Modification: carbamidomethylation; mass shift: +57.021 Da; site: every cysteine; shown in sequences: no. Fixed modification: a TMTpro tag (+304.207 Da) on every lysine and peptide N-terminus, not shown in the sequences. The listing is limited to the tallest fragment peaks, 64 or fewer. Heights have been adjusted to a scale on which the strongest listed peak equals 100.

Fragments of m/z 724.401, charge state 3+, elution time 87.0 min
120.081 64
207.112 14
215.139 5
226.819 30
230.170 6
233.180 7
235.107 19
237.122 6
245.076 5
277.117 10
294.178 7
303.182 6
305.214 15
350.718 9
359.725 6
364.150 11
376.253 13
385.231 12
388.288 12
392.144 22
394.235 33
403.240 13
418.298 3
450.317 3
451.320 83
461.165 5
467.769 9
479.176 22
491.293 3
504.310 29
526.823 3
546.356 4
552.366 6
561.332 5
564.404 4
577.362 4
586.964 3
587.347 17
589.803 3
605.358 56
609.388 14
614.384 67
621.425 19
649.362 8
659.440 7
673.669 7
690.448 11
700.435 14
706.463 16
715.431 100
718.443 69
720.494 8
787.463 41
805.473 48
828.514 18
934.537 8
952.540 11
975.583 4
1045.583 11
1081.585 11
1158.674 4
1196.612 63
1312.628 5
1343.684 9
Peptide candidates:
- AQTISFEDFITYK (0.99)
Formula: C89[13C]14H157N17[15N]4O29 | Calculated mass: 2170.1807 Da | Bond coverage: 12 of 12 | Measured neutral mass: 2170.181 Da | Order not shown by the fragments: none
Fragment ions: 120.081 F immonium, 207.112 internal SF-CO, 215.139 internal TI, 235.107 internal SF, 245.076 internal ED, 277.117 internal FE, 305.214 cleaved tag, 364.150 internal SFE, 376.253 b1, 392.144 internal FED, 451.320 y1, 479.176 internal SFED, 504.310 b2, 577.362 a3, 587.347 b3-H2O, 605.358 b3, 614.384 y2, 690.448 a4, 700.435 b4-H2O, 715.431 y3, 718.443 b4, 787.463 b5-H2O, 805.473 b5, 828.514 y4, 934.537 b6-H2O, 952.540 b6, 975.583 y5, 1081.585 b7, 1196.612 b8, 1343.684 b9

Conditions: The enzyme used for digestion was trypsin. Acquisition was done on Orbitrap Fusion Lumos.